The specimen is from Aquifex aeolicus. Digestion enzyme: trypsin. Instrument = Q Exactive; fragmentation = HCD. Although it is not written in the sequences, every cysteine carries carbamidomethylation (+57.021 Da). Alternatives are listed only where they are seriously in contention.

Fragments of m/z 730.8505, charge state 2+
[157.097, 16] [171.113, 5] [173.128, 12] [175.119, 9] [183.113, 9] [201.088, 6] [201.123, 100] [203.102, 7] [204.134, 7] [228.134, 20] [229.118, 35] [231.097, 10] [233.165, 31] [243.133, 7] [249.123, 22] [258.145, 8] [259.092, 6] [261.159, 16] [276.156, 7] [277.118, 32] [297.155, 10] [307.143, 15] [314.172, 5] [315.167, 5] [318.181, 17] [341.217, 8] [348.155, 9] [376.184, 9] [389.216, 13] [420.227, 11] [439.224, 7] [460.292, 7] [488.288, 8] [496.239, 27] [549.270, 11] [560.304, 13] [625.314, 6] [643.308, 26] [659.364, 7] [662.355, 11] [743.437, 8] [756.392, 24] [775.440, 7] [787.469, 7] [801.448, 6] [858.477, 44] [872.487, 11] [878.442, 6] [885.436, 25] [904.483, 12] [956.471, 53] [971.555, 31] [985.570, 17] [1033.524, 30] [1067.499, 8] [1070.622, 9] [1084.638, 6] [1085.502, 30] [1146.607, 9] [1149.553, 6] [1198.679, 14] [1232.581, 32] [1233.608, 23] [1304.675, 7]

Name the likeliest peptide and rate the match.
#1 DIFEAELFGYEK: almost certain

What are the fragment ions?
* 276.156 = y2
* 439.224 = y3
* 496.239 = y4
* 643.308 = y5
* 756.392 = y6
* 885.436 = y7
* 956.471 = y8
* 1085.502 = y9
* 1232.581 = y10
* 229.118 = b2
* 376.184 = b3
* 258.145 = y2-H2O
* 1067.499 = y9-H2O
* 201.123 = a2
* 314.172 = internal AEL
* 318.181 = internal LFG
* 348.155 = internal FEA
Looks chimeric with: GVASIEELLELCK, 2+, precursor 730.89. Ions: b2 157.097, b3 228.134, y2 307.143, b4 315.167, y3 420.227, y4 549.270, y5 662.355, y6 775.440, y7 904.483, y8 1033.524, y9 1146.607, y11 1304.675